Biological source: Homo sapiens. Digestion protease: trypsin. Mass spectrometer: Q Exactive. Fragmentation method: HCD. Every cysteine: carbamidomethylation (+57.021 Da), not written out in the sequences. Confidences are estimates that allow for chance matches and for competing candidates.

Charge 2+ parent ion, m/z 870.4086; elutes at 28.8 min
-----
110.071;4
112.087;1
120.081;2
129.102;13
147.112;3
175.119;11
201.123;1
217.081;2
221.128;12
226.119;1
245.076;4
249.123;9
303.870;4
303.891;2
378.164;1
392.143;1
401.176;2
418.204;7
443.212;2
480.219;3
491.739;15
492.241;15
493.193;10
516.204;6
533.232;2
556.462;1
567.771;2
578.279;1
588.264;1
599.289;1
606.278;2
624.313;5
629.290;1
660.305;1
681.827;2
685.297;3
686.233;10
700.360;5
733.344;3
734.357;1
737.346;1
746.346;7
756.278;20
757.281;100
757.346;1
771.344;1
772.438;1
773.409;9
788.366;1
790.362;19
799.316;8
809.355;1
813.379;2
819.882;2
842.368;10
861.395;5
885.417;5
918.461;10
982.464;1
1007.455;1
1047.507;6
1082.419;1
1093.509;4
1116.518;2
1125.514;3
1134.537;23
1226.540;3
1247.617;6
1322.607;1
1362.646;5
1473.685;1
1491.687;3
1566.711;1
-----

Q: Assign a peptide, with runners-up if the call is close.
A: {"TFEDISEKGSLDQDR": "firm"}

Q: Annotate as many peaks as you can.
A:
175.119  y1
418.204  y3
533.232  y4
733.344  y6
790.362  y7
918.461  y8
1047.507  y9
1134.537  y10
567.771  y10 2+
1247.617  y11
624.313  y11 2+
1362.646  y12
681.827  y12 2+
1491.687  y13
746.346  y13 2+
819.882  y14 2+
249.123  b2
378.164  b3
493.193  b4
606.278  b5
1007.455  b9
1322.607  b12
401.176  y3-NH3
516.204  y4-NH3
629.290  y5-NH3
1116.518  y10-H2O
1473.685  y13-H2O
737.346  y13-H2O 2+
588.264  b5-H2O
221.128  a2
578.279  a5
861.395  precursor-H2O 2+
392.143  int. FED
112.087  immonium R-NH3
120.081  immonium F

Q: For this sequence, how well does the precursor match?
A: Expected m/z 870.4078; deviation +1.0 ppm.

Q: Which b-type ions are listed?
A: b2, b3, b4, b5, b9 and b12.